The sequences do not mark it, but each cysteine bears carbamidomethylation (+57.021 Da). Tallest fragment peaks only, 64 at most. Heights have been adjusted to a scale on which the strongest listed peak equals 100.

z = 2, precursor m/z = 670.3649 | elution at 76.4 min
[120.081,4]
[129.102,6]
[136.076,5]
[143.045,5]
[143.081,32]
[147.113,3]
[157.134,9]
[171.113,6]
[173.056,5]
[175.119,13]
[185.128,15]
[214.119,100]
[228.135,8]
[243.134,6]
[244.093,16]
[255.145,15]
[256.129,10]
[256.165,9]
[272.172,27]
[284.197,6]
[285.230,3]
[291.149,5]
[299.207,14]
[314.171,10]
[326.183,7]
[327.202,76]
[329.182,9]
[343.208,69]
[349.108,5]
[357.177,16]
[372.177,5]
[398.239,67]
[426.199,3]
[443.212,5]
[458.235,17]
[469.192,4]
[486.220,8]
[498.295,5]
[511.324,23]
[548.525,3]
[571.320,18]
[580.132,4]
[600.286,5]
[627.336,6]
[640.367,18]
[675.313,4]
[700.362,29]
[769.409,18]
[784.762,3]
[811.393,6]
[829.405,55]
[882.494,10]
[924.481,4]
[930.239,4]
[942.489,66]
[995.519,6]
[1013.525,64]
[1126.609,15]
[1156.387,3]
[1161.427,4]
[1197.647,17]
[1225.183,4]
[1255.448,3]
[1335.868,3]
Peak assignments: 143.08 b1, 157.13 internal AL-CO, 175.12 y1, 185.13 internal AL, 214.12 b2, 243.13 internal LE, 255.15 y2-NH3, 256.17 internal ALA, 272.17 y2, 299.21 a3, 314.17 internal ALE, 326.18 y3-NH3, 327.20 b3, 343.21 y3, 372.18 internal LEE, 398.24 b4, 443.21 internal ALEE, 458.24 y4, 511.32 b5, 571.32 y5, 640.37 b6, 700.36 y6, 769.41 b7, 811.39 y7-H2O, 829.41 y7, 882.49 b8, 924.48 y8-H2O, 942.49 y8, 995.52 y9-H2O, 1013.53 y9, 1126.61 y10, 1197.65 y11
Hits:
1. [+43.0058]-VALALEELDAPR [99%]
Modifications: carbamylation on the N-terminus | Molecular formula: C58H98N16O20 | Monoisotopic mass: 1338.7143 Da | Precursor error: +0.7 ppm | Matched intensity: 82% | Bond coverage: 11 of 11 | Source protein: RAS protein activator like-3 (RASAL3, Q86YV0) | Protein's organism: Homo sapiens

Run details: The sample analysed here came from Homo sapiens. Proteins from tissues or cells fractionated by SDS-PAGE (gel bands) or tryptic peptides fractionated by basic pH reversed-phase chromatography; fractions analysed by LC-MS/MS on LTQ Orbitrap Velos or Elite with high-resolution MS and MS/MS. Recorded for this sample: clinical group: histologically normal; time: adult; material: CD4+ T cells; extract: basic reversed-phase peptide fractionation; method: basic reversed-phase fractionation, LTQ Orbitrap Elite; fraction: 05. The sample was digested using trypsin. The peptide ions were fragmented by HCD.